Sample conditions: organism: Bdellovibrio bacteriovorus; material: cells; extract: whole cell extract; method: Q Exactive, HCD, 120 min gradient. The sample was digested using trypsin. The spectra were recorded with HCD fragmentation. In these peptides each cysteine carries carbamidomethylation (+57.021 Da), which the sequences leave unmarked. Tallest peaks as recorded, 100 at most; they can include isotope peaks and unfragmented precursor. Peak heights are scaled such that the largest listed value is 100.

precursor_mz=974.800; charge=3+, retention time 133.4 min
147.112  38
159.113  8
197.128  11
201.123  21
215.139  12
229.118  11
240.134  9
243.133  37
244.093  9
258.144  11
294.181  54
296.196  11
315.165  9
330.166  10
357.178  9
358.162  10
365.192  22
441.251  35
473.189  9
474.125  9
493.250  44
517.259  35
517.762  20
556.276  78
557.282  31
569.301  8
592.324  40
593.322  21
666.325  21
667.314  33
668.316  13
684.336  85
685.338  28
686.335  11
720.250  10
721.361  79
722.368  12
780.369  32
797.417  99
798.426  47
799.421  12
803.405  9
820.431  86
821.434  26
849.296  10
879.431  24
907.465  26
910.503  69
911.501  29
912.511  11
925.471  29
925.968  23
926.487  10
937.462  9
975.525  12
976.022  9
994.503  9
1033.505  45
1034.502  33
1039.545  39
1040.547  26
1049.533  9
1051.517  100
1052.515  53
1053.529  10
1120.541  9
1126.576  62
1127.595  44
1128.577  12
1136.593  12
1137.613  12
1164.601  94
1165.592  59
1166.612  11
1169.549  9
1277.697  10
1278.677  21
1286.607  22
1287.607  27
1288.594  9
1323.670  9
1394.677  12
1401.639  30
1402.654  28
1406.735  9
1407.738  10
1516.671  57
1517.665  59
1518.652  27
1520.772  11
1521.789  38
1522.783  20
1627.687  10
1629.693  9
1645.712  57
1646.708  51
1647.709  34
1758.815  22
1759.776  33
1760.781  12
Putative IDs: {"LNHQVEVSSGILEDDCSELLQDFFK": 0.99}
Elemental formula: C127H196N32O45S
Theoretical neutral mass: 2921.3753 Da
Matched intensity: 77%
Bonds covered: 22 of 24
Residues whose order the peaks leave open: L1-H3
Matched peaks:
- y1, 147.112
- internal-VE-CO, 201.123
- internal-LE-CO, 215.139
- internal-VE, 229.118
- internal-SGI-H2O, 240.134
- internal-LE, 243.133
- internal-QD, 244.093
- internal-SGI, 258.144
- y2, 294.181
- internal-SEL, 330.166
- internal-QVE, 357.178
- internal-LED, 358.162
- b3, 365.192
- y3, 441.251
- internal-LEDD, 473.189
- b4, 493.250
- b10-H2O++, 517.259
- b10-H2O++ isotope, 517.762
- y4, 556.276
- y4 isotope, 557.282
- b5, 592.324
- b5 isotope, 593.322
- y5-H2O, 666.325
- y5-NH3, 667.314
- y5-NH3 isotope, 668.316
- y5, 684.336
- y5 isotope, 685.338
- y5 2nd isotope, 686.335
- b6, 721.361
- b6 isotope, 722.368
- y6, 797.417
- y6 isotope, 798.426
- b7-NH3, 803.405
- b7, 820.431
- b7 isotope, 821.434
- b8, 907.465
- y7, 910.503
- y7 isotope, 911.501
- y7 2nd isotope, 912.511
- b9, 994.503
- b10-H2O, 1033.505
- b10-H2O isotope, 1034.502
- y8, 1039.545
- y8 isotope, 1040.547
- b10, 1051.517
- b10 isotope, 1052.515
- y9, 1126.576
- b11, 1164.601
- b12, 1277.697
- y10, 1286.607
- y10 isotope, 1287.607
- y11, 1401.639
- y11 isotope, 1402.654
- b13, 1406.735
- b13 isotope, 1407.738
- y12, 1516.671
- y12 isotope, 1517.665
- y13-H2O, 1627.687
- y13, 1645.712
- y13 isotope, 1646.708
- y13 2nd isotope, 1647.709
- y14, 1758.815